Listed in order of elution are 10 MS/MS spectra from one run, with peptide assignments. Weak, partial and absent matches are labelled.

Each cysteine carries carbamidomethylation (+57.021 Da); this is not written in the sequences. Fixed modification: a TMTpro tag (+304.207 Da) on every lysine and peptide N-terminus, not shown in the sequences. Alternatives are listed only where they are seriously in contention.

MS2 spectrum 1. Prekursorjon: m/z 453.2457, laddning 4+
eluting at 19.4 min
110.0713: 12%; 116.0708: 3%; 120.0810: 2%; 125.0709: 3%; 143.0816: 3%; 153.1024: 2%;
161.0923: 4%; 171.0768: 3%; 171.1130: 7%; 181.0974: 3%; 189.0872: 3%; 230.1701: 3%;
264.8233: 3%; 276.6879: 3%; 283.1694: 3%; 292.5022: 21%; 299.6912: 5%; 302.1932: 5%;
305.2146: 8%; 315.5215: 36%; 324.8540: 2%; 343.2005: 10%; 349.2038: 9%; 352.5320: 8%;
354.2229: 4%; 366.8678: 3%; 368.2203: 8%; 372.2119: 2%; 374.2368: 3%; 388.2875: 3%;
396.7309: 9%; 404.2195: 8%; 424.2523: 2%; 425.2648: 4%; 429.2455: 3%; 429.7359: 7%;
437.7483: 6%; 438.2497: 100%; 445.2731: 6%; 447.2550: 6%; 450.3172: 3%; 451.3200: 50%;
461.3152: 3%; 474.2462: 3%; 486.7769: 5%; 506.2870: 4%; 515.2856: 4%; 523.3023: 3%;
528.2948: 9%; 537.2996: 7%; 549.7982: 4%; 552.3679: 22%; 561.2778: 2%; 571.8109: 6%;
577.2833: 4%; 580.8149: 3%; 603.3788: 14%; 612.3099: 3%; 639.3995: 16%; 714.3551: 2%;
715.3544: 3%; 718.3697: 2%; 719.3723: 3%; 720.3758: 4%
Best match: RHHGT(+79.97)PTSTK, near certain, 98%
Modifications: phosphorylation on T5 | Error: -0.4 ppm | Bond coverage: 7 of 9 | Residues the ladder does not order: T5-T7
Assigned peaks: 438.2497 b5-H3PO4^2; 451.3200 y1; 552.3679 y2; 639.3995 y3; 110.0713 imm H; 396.7309 b4^2; 305.2146 tag ion; 368.2203 b3^2; 537.2996 b7-H3PO4^2; 299.6912 b2^2; 486.7769 b6-H3PO4^2; 577.2833 b7-H2O^2; 161.0923 TS-CO internal; 171.0768 TS-H2O internal; 264.8233 b4^3; 461.3152 b1; 189.0872 TS internal; 276.6879 y2^2; 580.8149 b8-H3PO4^2

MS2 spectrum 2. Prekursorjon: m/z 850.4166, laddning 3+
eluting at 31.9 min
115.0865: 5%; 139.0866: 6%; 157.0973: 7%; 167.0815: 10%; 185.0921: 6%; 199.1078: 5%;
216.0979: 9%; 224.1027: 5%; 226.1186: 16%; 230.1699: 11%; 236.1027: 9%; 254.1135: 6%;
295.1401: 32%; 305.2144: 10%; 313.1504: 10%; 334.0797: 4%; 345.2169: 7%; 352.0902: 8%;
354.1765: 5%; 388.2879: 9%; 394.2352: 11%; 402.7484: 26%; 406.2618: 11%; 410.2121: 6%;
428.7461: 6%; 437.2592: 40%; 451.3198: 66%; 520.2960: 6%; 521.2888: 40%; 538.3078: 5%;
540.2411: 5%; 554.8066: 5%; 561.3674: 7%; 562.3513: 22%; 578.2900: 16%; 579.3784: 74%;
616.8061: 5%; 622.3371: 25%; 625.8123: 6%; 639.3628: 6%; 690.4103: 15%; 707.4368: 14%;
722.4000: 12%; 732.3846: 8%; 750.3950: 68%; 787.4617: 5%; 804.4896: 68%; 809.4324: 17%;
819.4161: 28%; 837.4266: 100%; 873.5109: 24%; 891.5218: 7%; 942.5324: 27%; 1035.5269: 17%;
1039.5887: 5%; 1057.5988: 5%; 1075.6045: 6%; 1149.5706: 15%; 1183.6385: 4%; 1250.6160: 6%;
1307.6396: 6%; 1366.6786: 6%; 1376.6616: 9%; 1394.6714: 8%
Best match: TDTQSPTNTGS(+79.97)PSSPQQK, toss-up, 55%; else TDTQSPTNTGSPSS(+79.97)PQQK, long shot, 25%; else TDTQSPTNTGSPS(+79.97)SPQQK, long shot, 15%
Assigned peaks, assuming the first: 837.4266 b5; 579.3784 y2; 750.3950 b4; 804.4896 y4; 451.3198 y1; 437.2592 y5-H2O^2; 521.2888 b2; 295.1401 QSP-H2O internal; 819.4161 b5-H2O; 402.7484 y4^2; 622.3371 b3; 873.5109 y5-H2O; 562.3513 y2-NH3; 809.4324 a5; 1035.5269 b7; 226.1186 PQ internal; 1149.5706 b8; 690.4103 y3-NH3; 707.4368 y3; 722.4000 a4; 394.2352 y4-NH3^2; 406.2618 b1; 167.0815 SP-H2O internal; 313.1504 QSP internal; 305.2144 tag ion; 1376.6616 b11-H3PO4; 216.0979 QS internal; 732.3846 b4-H2O; 352.0902 S(+79.97)PS internal; 891.5218 y5; 561.3674 y2-H2O; 157.0973 SP-CO internal; 1075.6045 y7; 1307.6396 b10; 185.0921 SP internal; 1250.6160 b9; 1057.5988 y7-H2O; 538.3078 y7^2; 787.4617 y4-NH3; 354.1765 PQQ internal; 199.1078 PT internal; 334.0797 S(+79.97)PS-H2O internal

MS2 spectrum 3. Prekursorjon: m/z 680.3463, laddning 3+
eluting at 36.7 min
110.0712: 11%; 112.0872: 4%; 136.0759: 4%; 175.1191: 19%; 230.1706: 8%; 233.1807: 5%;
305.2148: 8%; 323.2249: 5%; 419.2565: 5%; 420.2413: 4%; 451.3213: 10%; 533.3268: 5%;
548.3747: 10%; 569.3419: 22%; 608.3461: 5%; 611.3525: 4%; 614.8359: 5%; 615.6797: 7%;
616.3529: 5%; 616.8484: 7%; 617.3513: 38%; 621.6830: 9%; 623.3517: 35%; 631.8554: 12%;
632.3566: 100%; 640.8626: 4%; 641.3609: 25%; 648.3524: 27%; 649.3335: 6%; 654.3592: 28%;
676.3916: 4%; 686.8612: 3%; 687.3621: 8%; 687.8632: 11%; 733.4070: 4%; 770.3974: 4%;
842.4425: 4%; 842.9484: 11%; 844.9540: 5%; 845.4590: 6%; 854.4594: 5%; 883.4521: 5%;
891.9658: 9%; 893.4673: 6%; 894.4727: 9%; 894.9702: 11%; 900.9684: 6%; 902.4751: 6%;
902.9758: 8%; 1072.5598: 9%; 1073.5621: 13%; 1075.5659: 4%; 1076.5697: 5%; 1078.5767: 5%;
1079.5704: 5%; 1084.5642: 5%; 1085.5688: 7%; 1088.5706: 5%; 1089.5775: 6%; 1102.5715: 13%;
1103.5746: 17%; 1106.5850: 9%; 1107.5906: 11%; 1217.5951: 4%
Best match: VEAEAGGSGART(+79.97)PPLSR, likely, 75%; else VEAEAGGS(+79.97)GARTPPLSR, long shot, 10%
Assigned peaks, assuming the first: 569.3419 y5; 175.1191 y1; 305.2148 tag ion; 533.3268 b2; 112.0872 imm R-NH3; 1217.5951 y12-H2O; 733.4070 b4; 686.8612 b12-H3PO4^2

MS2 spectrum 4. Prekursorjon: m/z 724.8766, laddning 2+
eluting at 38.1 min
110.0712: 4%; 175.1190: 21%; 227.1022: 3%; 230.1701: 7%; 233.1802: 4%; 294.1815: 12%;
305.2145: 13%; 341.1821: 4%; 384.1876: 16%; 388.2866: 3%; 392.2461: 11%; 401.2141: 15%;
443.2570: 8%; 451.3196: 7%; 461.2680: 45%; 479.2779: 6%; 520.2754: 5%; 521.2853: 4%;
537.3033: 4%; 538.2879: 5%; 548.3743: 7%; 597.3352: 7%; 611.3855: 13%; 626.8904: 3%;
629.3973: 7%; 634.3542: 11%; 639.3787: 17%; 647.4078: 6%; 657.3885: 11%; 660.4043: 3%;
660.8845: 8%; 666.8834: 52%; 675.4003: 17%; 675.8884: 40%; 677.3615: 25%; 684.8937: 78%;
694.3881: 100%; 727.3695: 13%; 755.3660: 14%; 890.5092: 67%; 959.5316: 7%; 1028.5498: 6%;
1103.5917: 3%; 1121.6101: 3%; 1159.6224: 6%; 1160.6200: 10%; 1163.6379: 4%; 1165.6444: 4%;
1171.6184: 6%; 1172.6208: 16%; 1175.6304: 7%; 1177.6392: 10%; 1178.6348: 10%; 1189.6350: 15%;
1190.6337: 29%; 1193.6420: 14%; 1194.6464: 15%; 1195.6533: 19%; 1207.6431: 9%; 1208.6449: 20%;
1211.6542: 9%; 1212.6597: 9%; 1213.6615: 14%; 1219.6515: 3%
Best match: SS(+79.97)PVPPVPER, near certain, 99%
Modifications: phosphorylation on S2 | Error: -0.7 ppm | Bond coverage: 6 of 9 | Residues the ladder does not order: P3-V4, P6-V7, P8-E9
Assigned peaks: 694.3881 y6; 890.5092 y8; 461.2680 b2-H3PO4; 675.8884 parent-H3PO4^2; 677.3615 y6-NH3; 175.1190 y1; 384.1876 y3-NH3; 401.2141 y3; 755.3660 b4; 305.2145 tag ion; 727.3695 a4; 294.1815 PVP internal; 392.2461 b1; 657.3885 b4-H3PO4; 597.3352 y5; 959.5316 y9-H3PO4; 520.2754 PPVPE internal; 227.1022 PE internal

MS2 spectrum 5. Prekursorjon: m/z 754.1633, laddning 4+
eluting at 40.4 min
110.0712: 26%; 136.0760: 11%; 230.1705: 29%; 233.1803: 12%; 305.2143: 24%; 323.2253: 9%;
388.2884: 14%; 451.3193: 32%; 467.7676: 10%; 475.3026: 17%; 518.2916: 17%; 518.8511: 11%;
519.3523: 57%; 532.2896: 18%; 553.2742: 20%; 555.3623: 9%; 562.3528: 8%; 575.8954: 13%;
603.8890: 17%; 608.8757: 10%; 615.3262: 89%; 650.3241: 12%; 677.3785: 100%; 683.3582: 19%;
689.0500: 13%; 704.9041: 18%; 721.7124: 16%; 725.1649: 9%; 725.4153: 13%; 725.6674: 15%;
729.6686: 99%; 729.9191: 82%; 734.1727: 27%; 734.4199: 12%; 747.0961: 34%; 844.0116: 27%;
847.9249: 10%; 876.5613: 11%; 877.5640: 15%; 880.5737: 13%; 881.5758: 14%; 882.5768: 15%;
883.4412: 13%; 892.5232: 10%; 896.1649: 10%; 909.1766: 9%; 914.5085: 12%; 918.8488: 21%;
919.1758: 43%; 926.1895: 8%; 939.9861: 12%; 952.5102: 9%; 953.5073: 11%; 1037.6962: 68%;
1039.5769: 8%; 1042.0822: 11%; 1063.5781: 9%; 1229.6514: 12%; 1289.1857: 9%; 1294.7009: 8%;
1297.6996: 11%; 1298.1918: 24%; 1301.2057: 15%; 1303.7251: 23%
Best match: GVTDTREPS(+79.97)PGSHSALPGKK, very likely, 90%
Modifications: phosphorylation on S9 | Error: +0.8 ppm | Bond coverage: 8 of 19 | Residues the ladder does not order: G1-T3, T5-R6, P8-S9, P10-A15, P17-K19
Assigned peaks: 677.3785 b4; 729.6686 parent-H3PO4^4; 615.3262 b9-H3PO4^2; 729.9191 parent-H3PO4^4 isotope; 1037.6962 y4; 519.3523 y4^2; 451.3193 y1; 844.0116 y11^2; 110.0712 imm H; 305.2143 tag ion; 532.2896 b7^2; 575.8954 y5^2; 883.4412 b15-H3PO4^2; 939.9861 b16-H3PO4^2; 1229.6514 b9-H3PO4; 847.9249 b14-H3PO4^2; 467.7676 b6^2; 1063.5781 b7; 562.3528 b3

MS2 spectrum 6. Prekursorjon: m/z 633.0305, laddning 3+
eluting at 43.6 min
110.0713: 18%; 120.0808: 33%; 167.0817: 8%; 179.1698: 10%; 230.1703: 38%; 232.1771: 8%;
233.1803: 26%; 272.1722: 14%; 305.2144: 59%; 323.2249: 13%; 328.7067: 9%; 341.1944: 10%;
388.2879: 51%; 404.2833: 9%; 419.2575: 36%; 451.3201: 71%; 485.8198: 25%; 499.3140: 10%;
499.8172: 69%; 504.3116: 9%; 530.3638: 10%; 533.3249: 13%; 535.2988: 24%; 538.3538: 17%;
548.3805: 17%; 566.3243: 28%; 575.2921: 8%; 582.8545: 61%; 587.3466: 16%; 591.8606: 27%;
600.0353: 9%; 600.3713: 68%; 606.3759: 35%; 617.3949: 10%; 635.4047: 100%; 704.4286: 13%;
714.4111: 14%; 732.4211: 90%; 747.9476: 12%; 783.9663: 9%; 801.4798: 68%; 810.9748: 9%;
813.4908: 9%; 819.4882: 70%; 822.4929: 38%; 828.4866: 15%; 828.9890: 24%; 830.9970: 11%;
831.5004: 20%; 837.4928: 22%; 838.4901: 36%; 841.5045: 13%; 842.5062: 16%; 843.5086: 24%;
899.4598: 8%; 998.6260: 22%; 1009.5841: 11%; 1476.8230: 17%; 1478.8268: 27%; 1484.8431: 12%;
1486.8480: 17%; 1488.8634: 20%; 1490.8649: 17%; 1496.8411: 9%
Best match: NFKPS(+79.97)PSK, near certain, 99%
Modifications: phosphorylation on S5 | Error: +0.3 ppm | Bond coverage: 6 of 7 | Residues the ladder does not order: P4-S5
Assigned peaks: 635.4047 y3; 451.3201 y1; 499.8172 b3^2; 600.3713 parent-H3PO4^3; 801.4798 y5-H3PO4; 582.8545 b5-H3PO4^2; 305.2144 tag ion; 419.2575 b1; 120.0808 imm F; 566.3243 b2; 1478.8268 y7; 998.6260 b3; 538.3538 y2; 704.4286 y4-H3PO4; 617.3949 y3-H2O; 899.4598 y5

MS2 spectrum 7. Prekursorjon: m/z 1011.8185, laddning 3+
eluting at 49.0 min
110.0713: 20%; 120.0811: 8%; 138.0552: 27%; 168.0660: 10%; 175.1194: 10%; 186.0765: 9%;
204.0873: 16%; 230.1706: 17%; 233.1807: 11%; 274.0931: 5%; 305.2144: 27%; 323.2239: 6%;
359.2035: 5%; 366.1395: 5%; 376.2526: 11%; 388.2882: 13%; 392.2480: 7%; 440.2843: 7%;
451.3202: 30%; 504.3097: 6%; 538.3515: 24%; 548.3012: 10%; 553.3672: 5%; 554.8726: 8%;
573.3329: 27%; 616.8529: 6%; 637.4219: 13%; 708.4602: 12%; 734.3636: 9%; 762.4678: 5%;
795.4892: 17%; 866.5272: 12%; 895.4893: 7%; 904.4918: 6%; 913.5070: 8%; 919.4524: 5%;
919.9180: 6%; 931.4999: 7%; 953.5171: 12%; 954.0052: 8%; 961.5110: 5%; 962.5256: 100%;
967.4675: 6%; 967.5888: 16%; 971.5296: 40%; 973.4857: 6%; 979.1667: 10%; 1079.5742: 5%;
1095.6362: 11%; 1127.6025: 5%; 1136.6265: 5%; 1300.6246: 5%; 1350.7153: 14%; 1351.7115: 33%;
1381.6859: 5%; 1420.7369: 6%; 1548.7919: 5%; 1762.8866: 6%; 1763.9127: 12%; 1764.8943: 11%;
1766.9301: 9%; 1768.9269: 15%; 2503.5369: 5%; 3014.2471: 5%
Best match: SSS(+79.97)ADFGTFNTSQSHQTASAVSK, toss-up, 55%; else SS(+79.97)SADFGTFNTSQSHQTASAVSK, toss-up, 40%
Assigned peaks, assuming the first: 451.3202 y1; 305.2144 tag ion; 538.3515 y2; 110.0713 imm H; 795.4892 y5; 967.5888 y7; 637.4219 y3; 866.5272 y6; 708.4602 y4; 1095.6362 y8; 979.1667 parent-H3PO4^3; 548.3012 b3-H3PO4; 734.3636 b5-H3PO4; 120.0811 imm F; 392.2480 b1; 616.8529 y9^2; 1300.6246 b10-H3PO4

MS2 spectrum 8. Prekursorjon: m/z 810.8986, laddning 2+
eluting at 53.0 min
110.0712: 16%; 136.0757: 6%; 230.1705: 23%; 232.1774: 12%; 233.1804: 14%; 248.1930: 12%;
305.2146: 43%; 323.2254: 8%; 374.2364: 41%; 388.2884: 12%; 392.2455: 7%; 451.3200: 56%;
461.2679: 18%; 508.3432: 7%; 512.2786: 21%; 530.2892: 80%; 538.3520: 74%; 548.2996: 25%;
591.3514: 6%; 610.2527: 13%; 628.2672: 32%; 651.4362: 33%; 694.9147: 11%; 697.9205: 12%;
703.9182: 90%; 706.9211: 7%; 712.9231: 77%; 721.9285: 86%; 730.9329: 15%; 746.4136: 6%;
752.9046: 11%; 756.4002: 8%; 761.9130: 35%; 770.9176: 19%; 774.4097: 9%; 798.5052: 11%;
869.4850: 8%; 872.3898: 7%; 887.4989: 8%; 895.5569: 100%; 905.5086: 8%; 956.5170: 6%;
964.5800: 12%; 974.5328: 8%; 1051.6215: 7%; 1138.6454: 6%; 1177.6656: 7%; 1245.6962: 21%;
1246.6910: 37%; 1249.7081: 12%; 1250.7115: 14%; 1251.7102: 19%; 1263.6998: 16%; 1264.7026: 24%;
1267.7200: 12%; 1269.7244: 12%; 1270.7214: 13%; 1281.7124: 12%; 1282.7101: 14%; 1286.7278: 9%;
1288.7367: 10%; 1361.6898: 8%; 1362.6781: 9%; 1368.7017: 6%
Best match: S(+79.97)SS(+79.97)PFLSK, toss-up, 55%; else SS(+79.97)S(+79.97)PFLSK, toss-up, 40%
Assigned peaks, assuming the first: 895.5569 y5; 538.3520 y2; 451.3200 y1; 305.2146 tag ion; 761.9130 parent-H3PO4^2; 651.4362 y3; 628.2672 b3-H3PO4; 461.2679 b2-H3PO4; 964.5800 y6-H3PO4; 798.5052 y4; 872.3898 b5-H3PO4

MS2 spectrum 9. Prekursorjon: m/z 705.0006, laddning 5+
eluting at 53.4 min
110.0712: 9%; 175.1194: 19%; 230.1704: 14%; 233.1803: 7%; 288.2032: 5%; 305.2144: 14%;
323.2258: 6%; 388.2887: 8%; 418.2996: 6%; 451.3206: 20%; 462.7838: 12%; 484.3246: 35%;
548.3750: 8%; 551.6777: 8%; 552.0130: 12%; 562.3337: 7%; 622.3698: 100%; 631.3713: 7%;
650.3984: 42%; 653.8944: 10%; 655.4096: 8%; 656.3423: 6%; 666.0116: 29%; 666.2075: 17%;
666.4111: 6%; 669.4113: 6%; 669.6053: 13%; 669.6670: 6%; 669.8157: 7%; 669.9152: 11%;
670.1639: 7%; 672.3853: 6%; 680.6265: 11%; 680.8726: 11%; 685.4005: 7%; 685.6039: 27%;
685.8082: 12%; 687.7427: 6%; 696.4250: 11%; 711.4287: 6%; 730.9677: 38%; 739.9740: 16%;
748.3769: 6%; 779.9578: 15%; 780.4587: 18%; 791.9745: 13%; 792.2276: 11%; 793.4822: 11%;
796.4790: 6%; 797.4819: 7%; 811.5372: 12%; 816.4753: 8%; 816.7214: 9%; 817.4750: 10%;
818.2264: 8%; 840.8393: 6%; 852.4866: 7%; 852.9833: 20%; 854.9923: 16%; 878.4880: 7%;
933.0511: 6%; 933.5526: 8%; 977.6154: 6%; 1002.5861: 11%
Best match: QEEKPKPDPVLKS(+79.97)PS(+79.97)PVLR, very likely, 90%
Modifications: phosphorylation on S13 and phosphorylation on S15 | Error: +1.5 ppm | Bond coverage: 8 of 18 | Residues the ladder does not order: Q1-K4, P5-K6, P7-D8, P9-V10, L11-S13, P14-S15, P16-V17
Assigned peaks: 622.3698 b8^3; 650.3984 y6-H3PO4; 484.3246 y4; 685.6039 parent-H3PO4^5 isotope; 175.1194 y1; 780.4587 y11-H3PO4^2 isotope; 779.9578 y11-H3PO4^2; 305.2144 tag ion; 685.8082 parent-H3PO4^5 2nd isotope; 552.0130 b6^3 isotope; 933.5526 b8^2 isotope; 551.6777 b6^3; 685.4005 parent-H3PO4^5; 562.3337 b4^2; 748.3769 y6; 687.7427 b10^3; 933.0511 b8^2; 288.2032 y2

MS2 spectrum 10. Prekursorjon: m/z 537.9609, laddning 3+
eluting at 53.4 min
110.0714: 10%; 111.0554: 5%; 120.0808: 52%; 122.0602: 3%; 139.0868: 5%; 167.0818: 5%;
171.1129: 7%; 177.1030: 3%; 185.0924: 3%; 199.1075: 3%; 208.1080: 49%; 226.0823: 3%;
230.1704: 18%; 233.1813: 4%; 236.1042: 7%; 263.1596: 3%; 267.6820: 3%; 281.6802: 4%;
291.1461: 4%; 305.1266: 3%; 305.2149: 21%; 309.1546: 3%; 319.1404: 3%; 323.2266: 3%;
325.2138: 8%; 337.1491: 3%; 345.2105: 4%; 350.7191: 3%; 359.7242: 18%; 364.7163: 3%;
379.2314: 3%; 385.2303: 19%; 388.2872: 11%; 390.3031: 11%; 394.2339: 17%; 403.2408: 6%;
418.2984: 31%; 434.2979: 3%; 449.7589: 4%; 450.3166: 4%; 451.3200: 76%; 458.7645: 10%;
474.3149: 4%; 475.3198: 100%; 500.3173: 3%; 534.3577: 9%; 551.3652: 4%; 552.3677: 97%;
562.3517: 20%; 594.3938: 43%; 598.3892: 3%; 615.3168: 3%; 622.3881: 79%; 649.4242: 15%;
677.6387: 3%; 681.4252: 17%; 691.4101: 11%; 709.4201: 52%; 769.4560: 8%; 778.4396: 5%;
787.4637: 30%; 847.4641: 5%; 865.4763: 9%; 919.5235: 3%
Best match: LGFSSS(+79.97)PTK, near certain, 98%
Modifications: phosphorylation on S6 | Error: +2.6 ppm | Bond coverage: 7 of 8 | Residues the ladder does not order: S5-S6
Assigned peaks: 475.3198 b2; 552.3677 y2; 622.3881 b3; 451.3200 y1; 709.4201 b4; 120.0808 imm F; 594.3938 a3; 418.2984 b1; 305.2149 tag ion; 359.7242 y4-H3PO4^2; 681.4252 a4; 649.4242 y3; 691.4101 b4-H2O; 390.3031 a1; 865.4763 b6-H3PO4; 534.3577 y2-H2O; 325.2138 y3^2; 171.1129 PT-CO internal; 403.2408 y5-H3PO4^2; 778.4396 b5-H2O; 267.6820 y2-H2O^2; 199.1075 PT internal; 434.2979 y1-NH3

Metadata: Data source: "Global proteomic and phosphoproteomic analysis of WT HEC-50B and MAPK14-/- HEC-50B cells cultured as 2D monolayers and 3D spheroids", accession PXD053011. Sample organism: Homo sapiens. Conditions of this sample: strain: HEC-50B; material: cells; time: 12 days culture; extract: phosphopeptides (Fe-NTA enrichment); mixed conditions: wild type and MAPK14 knockout, 2D monolayer and 3D spheroid; fraction: 4. Proteins were digested with trypsin. Instrument and fragmentation method: Orbitrap Exploris 480, HCD.